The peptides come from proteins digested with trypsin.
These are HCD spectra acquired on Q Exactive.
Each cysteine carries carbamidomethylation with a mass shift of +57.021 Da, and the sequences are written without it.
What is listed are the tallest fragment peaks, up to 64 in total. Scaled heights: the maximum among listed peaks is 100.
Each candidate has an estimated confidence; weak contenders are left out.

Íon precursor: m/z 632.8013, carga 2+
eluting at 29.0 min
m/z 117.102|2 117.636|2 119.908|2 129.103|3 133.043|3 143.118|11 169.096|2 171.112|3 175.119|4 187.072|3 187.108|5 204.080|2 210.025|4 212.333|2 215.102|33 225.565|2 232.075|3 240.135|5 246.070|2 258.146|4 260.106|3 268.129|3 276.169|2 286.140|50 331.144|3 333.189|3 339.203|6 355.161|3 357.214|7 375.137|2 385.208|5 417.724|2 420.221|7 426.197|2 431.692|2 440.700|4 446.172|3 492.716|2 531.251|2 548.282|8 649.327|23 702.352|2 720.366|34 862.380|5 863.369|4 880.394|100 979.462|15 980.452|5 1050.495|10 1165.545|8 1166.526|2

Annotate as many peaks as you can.
175.12 [y1 +R] | 276.17 [y2 +T] | 333.19 [y3 +G] | 420.22 [y4 +S] | 548.28 [y5 +Q] | 649.33 [y6 +T] | 720.37 [y7 +A] | 880.39 [y8 +C] | 440.70 [y8 2+] | 979.46 [y9 +V] | 1050.50 [y10 +A] | 215.10 [b2 +VD] | 286.14 [b3 +A] | 385.21 [b4 +V] | 531.25 [y5-NH3] | 702.35 [y7-H2O] | 862.38 [y8-H2O] | 863.37 [y8-NH3] | 431.69 [y8-H2O 2+] | 268.13 [b3-H2O] | 187.11 [a2] | 258.15 [a3] | 357.21 [a4] | 143.12 [internal-AV-CO] | 171.11 [internal-AV] | 187.07 [internal-DA] | 204.08 [internal-CA-CO] | 232.08 [internal-CA] | 260.11 [internal-VC] | 331.14 [internal-AVC] | 446.17 [internal-DAVC] | 133.04 [immonium C(cam)]

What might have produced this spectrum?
{"VDAVCATQSGTR": 0.99}